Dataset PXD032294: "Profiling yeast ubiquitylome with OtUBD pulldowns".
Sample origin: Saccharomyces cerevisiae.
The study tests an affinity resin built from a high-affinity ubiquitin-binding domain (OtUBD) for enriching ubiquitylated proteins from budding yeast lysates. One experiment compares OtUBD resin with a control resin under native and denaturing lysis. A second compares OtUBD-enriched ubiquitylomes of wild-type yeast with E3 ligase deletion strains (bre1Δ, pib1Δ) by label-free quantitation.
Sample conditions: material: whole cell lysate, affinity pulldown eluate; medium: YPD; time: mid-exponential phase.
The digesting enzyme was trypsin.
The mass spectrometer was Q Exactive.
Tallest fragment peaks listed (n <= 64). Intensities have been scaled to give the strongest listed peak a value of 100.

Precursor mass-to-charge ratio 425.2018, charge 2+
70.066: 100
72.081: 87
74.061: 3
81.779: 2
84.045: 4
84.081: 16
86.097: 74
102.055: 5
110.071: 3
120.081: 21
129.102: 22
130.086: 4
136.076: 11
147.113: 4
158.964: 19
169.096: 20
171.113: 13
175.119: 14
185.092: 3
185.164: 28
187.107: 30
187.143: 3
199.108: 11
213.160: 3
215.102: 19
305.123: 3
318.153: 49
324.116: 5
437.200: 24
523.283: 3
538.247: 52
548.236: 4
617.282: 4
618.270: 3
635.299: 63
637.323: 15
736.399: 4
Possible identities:
* VDPTLC(mmts)R (confident, 99%)
Modified residues: methylthio (MMTS) blocking on C6
Calculated mass: 848.3884 Da
Precursor error: +0.7 ppm
Matched intensity: 74%
Bonds covered: 5 of 6
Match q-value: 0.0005
Protein's organism: Saccharomyces cerevisiae
Precursor neutral mass: 848.389 Da
Residues whose order the peaks leave open: V1-D2
Interpreted peaks: [(70.066, "imm(P)"), (72.081, "imm(V)"), (86.097, "imm(L/I)"), (635.299, "y(5)"), (538.247, "y(4)"), (318.153, "y(5)^2"), (187.107, "a(2)"), (437.200, "y(3)"), (215.102, "b(2)"), (175.119, "y(1)"), (171.113, "internal-PT-28"), (199.108, "internal-PT"), (324.116, "y(2)"), (617.282, "y(5)-18"), (618.270, "y(5)-17"), (74.061, "imm(T)")]